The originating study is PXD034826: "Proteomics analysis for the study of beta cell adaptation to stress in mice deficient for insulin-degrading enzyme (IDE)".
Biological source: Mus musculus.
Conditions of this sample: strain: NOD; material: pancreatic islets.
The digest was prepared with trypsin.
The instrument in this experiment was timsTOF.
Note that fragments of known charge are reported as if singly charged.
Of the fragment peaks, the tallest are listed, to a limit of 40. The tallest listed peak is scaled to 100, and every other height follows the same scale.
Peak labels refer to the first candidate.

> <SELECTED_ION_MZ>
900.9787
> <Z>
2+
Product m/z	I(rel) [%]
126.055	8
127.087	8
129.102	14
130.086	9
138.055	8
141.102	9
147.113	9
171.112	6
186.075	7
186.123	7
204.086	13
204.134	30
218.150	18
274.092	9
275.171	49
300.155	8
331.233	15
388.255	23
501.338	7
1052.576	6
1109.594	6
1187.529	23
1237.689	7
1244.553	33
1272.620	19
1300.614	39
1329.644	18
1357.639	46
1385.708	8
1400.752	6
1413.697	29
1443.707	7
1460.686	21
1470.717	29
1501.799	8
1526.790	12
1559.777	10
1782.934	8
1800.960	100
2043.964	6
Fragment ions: no assignments
ID: none found
Neutral mass: 1799.943 Da